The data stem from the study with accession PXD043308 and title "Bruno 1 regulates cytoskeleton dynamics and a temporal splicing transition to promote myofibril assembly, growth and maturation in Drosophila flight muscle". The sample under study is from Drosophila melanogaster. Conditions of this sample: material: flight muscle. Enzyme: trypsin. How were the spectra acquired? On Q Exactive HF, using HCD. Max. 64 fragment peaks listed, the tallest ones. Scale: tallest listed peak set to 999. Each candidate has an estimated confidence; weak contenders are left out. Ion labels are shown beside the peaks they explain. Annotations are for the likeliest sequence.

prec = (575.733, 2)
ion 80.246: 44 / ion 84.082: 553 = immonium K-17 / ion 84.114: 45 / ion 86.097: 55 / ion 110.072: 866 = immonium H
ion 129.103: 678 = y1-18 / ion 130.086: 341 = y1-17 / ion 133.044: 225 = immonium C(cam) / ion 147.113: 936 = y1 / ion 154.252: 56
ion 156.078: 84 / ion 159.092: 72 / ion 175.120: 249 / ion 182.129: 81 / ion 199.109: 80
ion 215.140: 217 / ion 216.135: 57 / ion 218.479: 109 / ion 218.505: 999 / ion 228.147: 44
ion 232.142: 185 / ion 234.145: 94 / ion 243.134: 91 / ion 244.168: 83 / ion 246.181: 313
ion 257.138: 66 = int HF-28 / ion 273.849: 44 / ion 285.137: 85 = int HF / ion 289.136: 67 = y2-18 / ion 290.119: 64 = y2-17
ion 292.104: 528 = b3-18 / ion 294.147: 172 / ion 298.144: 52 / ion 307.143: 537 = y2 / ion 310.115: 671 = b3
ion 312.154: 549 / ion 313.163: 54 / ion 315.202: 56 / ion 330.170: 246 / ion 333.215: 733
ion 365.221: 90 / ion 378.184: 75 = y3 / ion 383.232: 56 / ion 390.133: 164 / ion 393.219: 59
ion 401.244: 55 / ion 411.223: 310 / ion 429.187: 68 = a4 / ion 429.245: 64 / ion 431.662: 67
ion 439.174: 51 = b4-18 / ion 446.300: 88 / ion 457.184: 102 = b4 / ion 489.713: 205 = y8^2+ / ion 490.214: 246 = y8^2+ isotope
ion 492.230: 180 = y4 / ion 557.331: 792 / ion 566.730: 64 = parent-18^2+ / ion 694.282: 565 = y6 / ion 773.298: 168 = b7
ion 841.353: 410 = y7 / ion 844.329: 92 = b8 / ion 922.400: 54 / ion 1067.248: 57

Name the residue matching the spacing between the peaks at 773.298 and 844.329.
The interval measures 71.031 and matches alanine (A), residue mass 71.037.

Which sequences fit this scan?
GDHFSDNAC[Carbamidomethyl]K (0.99)

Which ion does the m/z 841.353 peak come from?
The peak at m/z 841.353 is y7: the last 7 residues (FSDNACK), charge 1+.